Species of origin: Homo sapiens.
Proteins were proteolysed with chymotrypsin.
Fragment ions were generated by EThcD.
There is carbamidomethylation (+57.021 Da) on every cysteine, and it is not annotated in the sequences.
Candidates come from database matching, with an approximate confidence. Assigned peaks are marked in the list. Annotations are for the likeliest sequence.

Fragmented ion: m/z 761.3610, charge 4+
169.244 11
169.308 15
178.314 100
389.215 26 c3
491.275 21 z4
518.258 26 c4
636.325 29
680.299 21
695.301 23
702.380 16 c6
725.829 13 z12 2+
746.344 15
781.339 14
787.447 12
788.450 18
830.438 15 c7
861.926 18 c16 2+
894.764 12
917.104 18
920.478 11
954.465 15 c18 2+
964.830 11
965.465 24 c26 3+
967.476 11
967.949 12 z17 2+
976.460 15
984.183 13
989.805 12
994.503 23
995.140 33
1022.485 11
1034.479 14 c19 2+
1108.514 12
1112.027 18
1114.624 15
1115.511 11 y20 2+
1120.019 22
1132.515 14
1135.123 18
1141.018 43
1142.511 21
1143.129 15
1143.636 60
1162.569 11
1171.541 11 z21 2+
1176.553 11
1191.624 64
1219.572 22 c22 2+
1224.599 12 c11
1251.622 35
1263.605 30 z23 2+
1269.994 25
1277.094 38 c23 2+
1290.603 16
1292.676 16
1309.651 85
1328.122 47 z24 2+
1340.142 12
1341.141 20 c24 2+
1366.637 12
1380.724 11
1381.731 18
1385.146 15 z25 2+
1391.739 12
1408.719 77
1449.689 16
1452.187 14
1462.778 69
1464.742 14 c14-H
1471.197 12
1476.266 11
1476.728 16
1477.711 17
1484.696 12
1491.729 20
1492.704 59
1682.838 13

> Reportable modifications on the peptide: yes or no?
Modifications to report: none.

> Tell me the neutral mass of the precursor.
Computed: 3041.415 Da. Method: (m/z − 1.00728) × 4.

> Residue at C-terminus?
Phenylalanine, symbol F.

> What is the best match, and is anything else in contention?
EKNEAIQAAHDAVAQEGQCRVDDKVNF
ID confidence: 0.99

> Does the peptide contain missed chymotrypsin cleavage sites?
Zero missed sites.

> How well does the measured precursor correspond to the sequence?
The computed m/z is 761.3638; the error is therefore -3.7 ppm.